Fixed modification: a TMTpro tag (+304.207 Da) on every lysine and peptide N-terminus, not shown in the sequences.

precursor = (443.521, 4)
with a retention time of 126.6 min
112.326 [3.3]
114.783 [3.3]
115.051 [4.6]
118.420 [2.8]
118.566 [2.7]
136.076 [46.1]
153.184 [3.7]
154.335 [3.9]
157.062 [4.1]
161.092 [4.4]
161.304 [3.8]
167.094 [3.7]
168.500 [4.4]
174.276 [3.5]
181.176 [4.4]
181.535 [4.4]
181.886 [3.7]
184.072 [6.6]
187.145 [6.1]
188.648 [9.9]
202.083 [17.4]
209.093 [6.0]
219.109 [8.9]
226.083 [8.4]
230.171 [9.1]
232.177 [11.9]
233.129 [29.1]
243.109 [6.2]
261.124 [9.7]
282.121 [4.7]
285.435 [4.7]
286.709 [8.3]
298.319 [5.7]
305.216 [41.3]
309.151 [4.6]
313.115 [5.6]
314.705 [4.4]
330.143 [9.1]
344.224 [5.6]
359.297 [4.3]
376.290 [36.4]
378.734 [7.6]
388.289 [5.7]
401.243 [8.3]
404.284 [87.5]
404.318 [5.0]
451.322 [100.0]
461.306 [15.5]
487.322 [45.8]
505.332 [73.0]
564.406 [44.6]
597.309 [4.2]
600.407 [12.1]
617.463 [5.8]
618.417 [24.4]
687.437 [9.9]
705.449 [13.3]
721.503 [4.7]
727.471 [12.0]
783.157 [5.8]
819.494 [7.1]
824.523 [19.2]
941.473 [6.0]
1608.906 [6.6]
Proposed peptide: VTLSNQPYIK (99%)
Bond coverage: 9 of 9; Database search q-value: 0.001
Peak labels:
451.322: y1
404.284: b1
505.332: b2
136.076: immonium Y
487.322: b2-18
564.406: y2
305.216: tag ion
376.290: a1
233.129: internal PY-28
618.417: b3
824.523: y4
202.083: internal SN
705.449: b4
600.407: b3-18
727.471: y3
687.437: b4-18
261.124: internal PY
330.143: internal SNQ
819.494: b5
184.072: internal SN-18
243.109: internal NQ

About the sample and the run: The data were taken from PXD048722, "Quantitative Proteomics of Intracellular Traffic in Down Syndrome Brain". This sample is of Mus musculus origin. Conditions of this sample: strain: Ts65Dn x B6C3F1 offspring; material: cerebral cortex synaptic fraction; extract: Triton-insoluble synaptic fraction. Proteins were subjected to digestion with trypsin. These spectra were measured on Orbitrap Fusion.